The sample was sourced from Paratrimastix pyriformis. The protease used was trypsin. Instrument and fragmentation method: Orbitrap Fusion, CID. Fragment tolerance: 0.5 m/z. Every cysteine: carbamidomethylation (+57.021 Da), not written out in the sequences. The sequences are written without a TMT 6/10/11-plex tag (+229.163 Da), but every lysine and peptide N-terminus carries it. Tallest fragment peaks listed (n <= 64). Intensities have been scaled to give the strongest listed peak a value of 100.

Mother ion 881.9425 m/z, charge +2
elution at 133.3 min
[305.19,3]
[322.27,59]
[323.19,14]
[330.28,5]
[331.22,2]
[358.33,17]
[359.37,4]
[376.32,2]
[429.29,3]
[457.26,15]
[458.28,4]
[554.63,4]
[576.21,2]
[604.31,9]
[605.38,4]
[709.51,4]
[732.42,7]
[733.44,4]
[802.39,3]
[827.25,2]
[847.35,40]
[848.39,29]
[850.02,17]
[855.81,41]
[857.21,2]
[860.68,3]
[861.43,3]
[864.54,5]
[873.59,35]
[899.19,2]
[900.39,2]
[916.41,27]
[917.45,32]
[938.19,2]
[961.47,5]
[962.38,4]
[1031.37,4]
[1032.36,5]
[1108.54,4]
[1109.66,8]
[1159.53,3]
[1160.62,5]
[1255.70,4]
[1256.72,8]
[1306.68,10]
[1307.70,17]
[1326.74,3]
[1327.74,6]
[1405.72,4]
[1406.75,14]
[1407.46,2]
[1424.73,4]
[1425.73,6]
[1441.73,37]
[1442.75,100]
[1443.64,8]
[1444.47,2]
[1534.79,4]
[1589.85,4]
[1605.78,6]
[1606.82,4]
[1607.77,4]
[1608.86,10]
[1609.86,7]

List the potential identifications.
QVFQDNFFADFR
Estimated probability: 99%
Also possible: -

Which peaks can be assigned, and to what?
305.19 -> y2-NH3, 322.27 -> y2, 330.28 -> a1, 358.33 -> b1, 359.37 -> b1 iso1, 429.29 -> a2, 457.26 -> b2, 458.28 -> b2 iso1, 604.31 -> b3, 605.38 -> b3 iso1, 732.42 -> b4, 733.44 -> b4 iso1, 802.39 -> y6, 847.35 -> b5, 916.41 -> y7, 961.47 -> b6, 1031.37 -> y8, 1108.54 -> b7, 1159.53 -> y9, 1255.70 -> b8, 1306.68 -> y10, 1326.74 -> b9, 1405.72 -> y11, 1424.73 -> b10-NH3, 1441.73 -> b10

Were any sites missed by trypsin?
No missed sites.

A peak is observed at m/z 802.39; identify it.
The annotation at m/z 802.39 is y6, which stands for the last 6 residues (FFADFR), charge 1+.

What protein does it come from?
DNA topoisomerase 1 (PAPYR_13459, A0ABQ8U2E5), residues 118 to 129.

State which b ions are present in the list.
b1, b2, b3, b4, b5, b6, b7, b8, b9 and b10.